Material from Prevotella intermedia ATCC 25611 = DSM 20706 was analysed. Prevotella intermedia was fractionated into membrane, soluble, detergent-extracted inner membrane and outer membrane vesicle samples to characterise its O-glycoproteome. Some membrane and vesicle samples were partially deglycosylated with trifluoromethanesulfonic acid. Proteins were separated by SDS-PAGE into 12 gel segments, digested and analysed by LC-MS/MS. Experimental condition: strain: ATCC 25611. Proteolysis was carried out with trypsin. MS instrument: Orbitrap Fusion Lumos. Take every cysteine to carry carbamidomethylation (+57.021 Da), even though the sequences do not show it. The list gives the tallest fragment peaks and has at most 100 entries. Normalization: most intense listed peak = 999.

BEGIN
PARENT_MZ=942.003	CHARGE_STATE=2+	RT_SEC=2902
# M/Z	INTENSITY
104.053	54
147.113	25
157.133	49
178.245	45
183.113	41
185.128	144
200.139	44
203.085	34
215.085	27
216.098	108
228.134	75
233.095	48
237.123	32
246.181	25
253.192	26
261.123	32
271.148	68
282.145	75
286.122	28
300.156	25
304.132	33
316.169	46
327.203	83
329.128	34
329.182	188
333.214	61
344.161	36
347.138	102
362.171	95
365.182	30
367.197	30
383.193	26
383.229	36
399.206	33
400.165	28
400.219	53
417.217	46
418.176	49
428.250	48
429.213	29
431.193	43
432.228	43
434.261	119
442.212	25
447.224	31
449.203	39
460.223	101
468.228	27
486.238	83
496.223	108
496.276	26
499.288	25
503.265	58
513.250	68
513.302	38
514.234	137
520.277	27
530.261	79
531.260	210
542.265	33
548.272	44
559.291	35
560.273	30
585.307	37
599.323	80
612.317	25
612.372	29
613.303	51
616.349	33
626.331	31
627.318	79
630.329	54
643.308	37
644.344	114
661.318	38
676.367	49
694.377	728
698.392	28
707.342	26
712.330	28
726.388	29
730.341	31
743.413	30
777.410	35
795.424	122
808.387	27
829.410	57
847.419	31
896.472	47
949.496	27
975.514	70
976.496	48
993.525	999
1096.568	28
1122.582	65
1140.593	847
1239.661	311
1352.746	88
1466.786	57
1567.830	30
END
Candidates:
  IAMTNLVFPTTPYTSVK 99%
Elemental formula: C87H139N19O25S
Theoretical neutral mass: 1881.9910 Da
Explained intensity: 80%
Bonds covered: 14 of 16
Precursor neutral mass: 1881.991 Da
Order not shown by the fragments: I1-A2, P12-Y13
Explained peaks: 104.053 Imm-M; 147.113 y1; 157.133 a2; 185.128 b2; 200.139 int. NL-CO; 203.085 int. AM; 215.085 int. MT-H2O; 216.098 int. TN; 228.134 int. NL; 233.095 int. MT; 246.181 y2; 261.123 int. PY; 282.145 int. PTT-H2O; 286.122 int. AMT-H2O; 300.156 int. PTT; 304.132 int. AMT; 316.169 b3; 327.203 int. NLV; 329.128 int. MTN-H2O; 329.182 int. TNL; 333.214 y3; 344.161 int. TPY-H2O; 347.138 int. MTN; 362.171 int. TPY; 399.206 b4-H2O; 417.217 b4; 418.176 int. AMTN; 428.250 int. TNLV; 434.261 y4; 447.224 int. FPTT; 449.203 int. PYTS; 460.223 int. MTNL; 503.265 a5; 513.250 b5-H2O; 514.234 b5-NH3; 531.260 b5; 548.272 int. PYTSV; 560.273 int. PTTPY; 616.349 a6; 626.331 b6-H2O; 627.318 b6-NH3; 644.344 b6; 661.318 int. PTTPYT; 676.367 y6-H2O; 694.377 y6; 726.388 b7-NH3; 743.413 b7; 777.410 y7-H2O; 795.424 y7; 896.472 y8; 975.514 y9-H2O; 976.496 y9-NH3; 993.525 y9; 1122.582 y10-H2O; 1140.593 y10; 1239.661 y11; 1352.746 y12; 1466.786 y13; 1567.830 y14